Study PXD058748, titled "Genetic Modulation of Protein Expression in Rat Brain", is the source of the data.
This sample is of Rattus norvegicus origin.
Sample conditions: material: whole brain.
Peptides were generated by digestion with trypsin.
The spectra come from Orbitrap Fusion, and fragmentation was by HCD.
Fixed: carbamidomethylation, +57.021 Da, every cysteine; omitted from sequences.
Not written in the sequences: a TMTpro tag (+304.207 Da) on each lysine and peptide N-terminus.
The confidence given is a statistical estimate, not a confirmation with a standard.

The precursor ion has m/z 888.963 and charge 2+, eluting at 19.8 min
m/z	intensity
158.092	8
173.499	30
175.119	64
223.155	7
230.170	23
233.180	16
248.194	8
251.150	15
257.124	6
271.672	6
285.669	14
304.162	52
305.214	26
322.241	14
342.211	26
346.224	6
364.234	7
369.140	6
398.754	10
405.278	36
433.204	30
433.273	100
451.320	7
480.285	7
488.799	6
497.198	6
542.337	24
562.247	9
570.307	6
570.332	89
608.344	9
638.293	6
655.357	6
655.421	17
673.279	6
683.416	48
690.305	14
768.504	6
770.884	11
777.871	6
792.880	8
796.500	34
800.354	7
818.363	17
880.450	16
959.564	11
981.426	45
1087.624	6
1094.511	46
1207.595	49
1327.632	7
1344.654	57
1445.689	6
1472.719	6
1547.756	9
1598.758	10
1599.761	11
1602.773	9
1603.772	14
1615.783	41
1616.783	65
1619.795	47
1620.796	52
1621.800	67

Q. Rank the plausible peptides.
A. QHLLYQQEEER
Confidence: 99%

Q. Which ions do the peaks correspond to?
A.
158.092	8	y1-NH3
173.499	30	none
175.119	64	y1
223.155	7	internal HL-CO
230.170	23	none
233.180	16	none
248.194	8	none
251.150	15	internal HL
257.124	6	internal QQ
271.672	6	none
285.669	14	none
304.162	52	y2
305.214	26	whole tag
322.241	14	none
342.211	26	none
346.224	6	none
364.234	7	internal HLL
369.140	6	none
398.754	10	none
405.278	36	a1
433.204	30	y3
433.273	100	b1
451.320	7	none
480.285	7	b5²⁺
488.799	6	none
497.198	6	none
542.337	24	a2
562.247	9	y4
570.307	6	none
570.332	89	b2
608.344	9	b7²⁺
638.293	6	none
655.357	6	none
655.421	17	a3
673.279	6	y5-NH3
683.416	48	b3
690.305	14	y5
768.504	6	a4
770.884	11	none
777.871	6	none
792.880	8	none
796.500	34	b4
800.354	7	y6-H2O
818.363	17	y6
880.450	16	prec-NH3²⁺
959.564	11	b5
981.426	45	y7
1087.624	6	b6
1094.511	46	y8
1207.595	49	y9
1327.632	7	y10-NH3
1344.654	57	y10
1445.689	6	none
1472.719	6	none
1547.756	9	none
1598.758	10	none
1599.761	11	none
1602.773	9	none
1603.772	14	none
1615.783	41	none
1616.783	65	none
1619.795	47	none
1620.796	52	none
1621.800	67	none

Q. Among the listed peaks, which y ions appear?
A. y1, y2, y3, y4, y5, y6, y7, y8, y9 and y10.